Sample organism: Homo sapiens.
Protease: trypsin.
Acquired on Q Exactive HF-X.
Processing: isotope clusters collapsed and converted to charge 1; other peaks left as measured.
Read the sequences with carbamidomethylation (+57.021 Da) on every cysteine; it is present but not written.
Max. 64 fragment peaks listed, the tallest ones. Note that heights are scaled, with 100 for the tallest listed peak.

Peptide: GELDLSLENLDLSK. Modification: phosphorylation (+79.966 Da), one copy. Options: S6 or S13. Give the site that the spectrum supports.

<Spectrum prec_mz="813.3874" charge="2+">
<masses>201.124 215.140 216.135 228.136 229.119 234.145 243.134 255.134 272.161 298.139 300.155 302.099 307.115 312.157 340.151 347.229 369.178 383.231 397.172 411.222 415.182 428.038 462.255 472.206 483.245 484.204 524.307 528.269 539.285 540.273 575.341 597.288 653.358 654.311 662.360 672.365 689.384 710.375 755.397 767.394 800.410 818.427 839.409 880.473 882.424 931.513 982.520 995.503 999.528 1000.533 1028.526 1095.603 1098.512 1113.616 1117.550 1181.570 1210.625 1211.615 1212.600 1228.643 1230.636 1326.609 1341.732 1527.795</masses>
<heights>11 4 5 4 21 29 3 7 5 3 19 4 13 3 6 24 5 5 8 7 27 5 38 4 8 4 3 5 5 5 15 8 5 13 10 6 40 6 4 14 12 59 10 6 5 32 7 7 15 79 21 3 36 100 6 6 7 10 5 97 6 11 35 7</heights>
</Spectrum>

The modification sits at S6, so the peptide is GELDLS(ph)LENLDLSK. The ions y4 at 462.255, y6 at 689.384 and y7 at 818.427 fit S6 and not S13.

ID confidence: very high, 99%
Explained peaks:
- y10-H3PO4, 1113.616
- y11-H3PO4, 1228.643
- y9-H3PO4, 1000.533
- y7, 818.427
- y6, 689.384
- y4, 462.255
- y9, 1098.512
- y12-H3PO4, 1341.732
- y8, 931.513
- y2, 234.145
- b4, 415.182
- y3, 347.229
- int LD, 229.119
- b3, 300.155
- y5, 575.341
- y7-H2O, 800.410
- int LS, 201.124
- y11, 1326.609
- b8-H3PO4, 839.409
- b4-H2O, 397.172
- b6-H3PO4, 597.288
- b11-H3PO4, 1181.570
- b7-H3PO4, 710.375
- y6-NH3, 672.365
- y2-H2O, 216.135
- b5, 528.269
- a3, 272.161
- int EL-CO, 215.140
- int ENLD, 472.206
- int NL, 228.136
- int EL, 243.134